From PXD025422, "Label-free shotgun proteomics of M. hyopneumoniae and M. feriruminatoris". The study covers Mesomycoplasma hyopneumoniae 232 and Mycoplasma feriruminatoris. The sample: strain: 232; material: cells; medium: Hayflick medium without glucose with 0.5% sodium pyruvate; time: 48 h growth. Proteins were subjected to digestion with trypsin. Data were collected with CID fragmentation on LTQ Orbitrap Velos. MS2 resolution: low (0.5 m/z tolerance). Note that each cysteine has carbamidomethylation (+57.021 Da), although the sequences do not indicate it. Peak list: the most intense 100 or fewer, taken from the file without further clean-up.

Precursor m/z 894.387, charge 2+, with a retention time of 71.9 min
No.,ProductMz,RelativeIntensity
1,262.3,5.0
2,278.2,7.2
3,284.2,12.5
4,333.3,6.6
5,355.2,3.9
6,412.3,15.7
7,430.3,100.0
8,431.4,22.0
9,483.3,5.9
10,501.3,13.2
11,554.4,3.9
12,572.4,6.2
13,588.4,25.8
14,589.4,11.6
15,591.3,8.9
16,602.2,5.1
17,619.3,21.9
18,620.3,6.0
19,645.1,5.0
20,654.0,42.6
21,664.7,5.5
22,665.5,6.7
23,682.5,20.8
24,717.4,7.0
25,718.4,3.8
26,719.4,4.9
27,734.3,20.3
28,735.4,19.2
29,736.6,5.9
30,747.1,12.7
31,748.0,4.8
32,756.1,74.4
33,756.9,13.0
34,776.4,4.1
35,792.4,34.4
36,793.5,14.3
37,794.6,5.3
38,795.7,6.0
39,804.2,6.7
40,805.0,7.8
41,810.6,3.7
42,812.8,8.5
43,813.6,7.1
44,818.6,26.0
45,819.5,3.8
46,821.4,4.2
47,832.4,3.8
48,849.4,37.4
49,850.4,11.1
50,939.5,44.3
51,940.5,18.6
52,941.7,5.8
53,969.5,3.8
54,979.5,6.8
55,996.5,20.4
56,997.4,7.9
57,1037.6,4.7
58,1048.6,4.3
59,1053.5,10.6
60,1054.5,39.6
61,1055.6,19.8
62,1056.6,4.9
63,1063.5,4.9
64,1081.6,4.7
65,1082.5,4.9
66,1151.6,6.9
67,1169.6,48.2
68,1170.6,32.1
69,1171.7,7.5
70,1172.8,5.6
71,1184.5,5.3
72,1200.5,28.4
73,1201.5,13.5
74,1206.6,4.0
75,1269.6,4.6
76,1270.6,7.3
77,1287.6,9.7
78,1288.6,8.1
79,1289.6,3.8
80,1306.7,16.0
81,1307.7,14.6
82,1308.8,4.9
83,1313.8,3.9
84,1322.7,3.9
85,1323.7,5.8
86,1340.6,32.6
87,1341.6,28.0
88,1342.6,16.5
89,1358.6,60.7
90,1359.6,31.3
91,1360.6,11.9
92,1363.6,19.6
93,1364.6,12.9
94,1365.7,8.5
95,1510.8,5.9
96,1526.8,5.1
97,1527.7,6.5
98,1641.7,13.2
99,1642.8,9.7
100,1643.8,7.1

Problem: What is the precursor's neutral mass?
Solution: The value is 1786.759 Da, the product of (m/z − 1.00728) and 2.

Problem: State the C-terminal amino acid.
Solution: Lysine (K)

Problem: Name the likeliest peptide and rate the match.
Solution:
#1 YNFGHDDFGFSAPADK	0.99

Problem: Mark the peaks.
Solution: {"262.3": "y2+", "278.2": "b2+", "333.3": "y3+", "412.3": "y4-H2O+", "430.3": "y4+", "431.4": "y4+ isotope", "483.3": "y5-H2O+", "501.3": "y5+", "588.4": "y6+", "589.4": "y6+ isotope", "591.3": "a5+", "602.2": "b5-NH3+", "619.3": "b5+", "620.3": "b5+ isotope", "654.0": "y12++", "682.5": "y13++", "734.3": "b6+", "735.4": "y7+", "736.6": "y7+ isotope", "747.1": "y14-H2O++", "756.1": "y14++", "792.4": "y8+", "793.5": "y8+ isotope", "832.4": "b7-NH3+", "849.4": "b7+", "850.4": "b7+ isotope", "939.5": "y9+", "940.5": "y9+ isotope", "979.5": "b8-NH3+", "996.5": "b8+", "997.4": "b8+ isotope", "1037.6": "y10-NH3+", "1053.5": "b9+", "1054.5": "y10+", "1055.6": "y10+ isotope", "1151.6": "y11-H2O+", "1169.6": "y11+", "1170.6": "y11+ isotope", "1200.5": "b10+", "1201.5": "b10+ isotope", "1269.6": "b11-H2O+", "1270.6": "b11-NH3+", "1287.6": "b11+", "1306.7": "y12+", "1307.7": "y12+ isotope", "1340.6": "b12-H2O+", "1358.6": "b12+", "1359.6": "b12+ isotope", "1363.6": "y13+", "1364.6": "y13+ isotope", "1510.8": "y14+", "1526.8": "b14+", "1641.7": "b15+", "1642.8": "b15+ isotope"}

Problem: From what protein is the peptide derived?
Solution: transketolase (tktA, Q600M4, Mesomycoplasma hyopneumoniae), residues 579 to 594.

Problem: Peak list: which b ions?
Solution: b2, b5, b6, b7, b8, b9, b10, b11, b12, b14 and b15.

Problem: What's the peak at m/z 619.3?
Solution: Peak m/z 619.3 -> b5+: the first 5 residues (YNFGH), charge 1+.

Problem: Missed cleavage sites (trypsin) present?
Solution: There are none.